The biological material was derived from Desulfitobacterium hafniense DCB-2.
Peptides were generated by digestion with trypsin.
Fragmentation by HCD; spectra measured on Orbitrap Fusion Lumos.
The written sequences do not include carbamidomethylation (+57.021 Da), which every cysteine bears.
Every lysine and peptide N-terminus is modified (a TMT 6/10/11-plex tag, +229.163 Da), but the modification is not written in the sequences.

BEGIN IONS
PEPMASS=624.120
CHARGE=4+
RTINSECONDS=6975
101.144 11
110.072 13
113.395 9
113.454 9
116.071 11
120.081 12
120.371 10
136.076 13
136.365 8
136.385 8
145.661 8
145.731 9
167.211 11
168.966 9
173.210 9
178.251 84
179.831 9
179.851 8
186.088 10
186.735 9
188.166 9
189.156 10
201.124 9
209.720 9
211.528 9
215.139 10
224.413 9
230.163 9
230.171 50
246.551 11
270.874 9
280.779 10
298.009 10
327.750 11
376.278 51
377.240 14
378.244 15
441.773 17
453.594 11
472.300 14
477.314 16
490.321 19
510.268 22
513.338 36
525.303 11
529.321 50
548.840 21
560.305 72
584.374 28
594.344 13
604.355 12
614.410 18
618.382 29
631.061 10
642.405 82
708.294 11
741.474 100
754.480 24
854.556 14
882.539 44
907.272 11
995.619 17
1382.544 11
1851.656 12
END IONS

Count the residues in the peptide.
20 residues in total.

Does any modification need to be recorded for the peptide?
No, none.

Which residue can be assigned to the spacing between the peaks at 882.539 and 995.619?
Between the peaks lies a gap of 113.080, matching leucine or isoleucine (L/I), for which the residue mass is 113.084.

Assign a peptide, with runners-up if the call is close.
ELGLVLTNAEQTIGAGIAHK
Match confidence: 99%

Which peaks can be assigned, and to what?
mz,ion
741.474,b5
642.405,b4
376.278,y1
529.321,b3
230.171,tag ion
882.539,y7
513.338,y2
584.374,y3
754.480,y5
548.840,y9²⁺
614.410,a4
995.619,y8
441.773,y7²⁺
854.556,b6
472.300,b2
110.072,imm(H)
604.355,y10-NH3²⁺
186.088,internal NA
215.139,internal LT

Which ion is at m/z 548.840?
The ion observed at m/z 548.840 is y9²⁺. It represents the last 9 residues (TIGAGIAHK), charge 2+.

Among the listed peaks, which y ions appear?
y1, y2, y3, y5, y7, y8 and y9.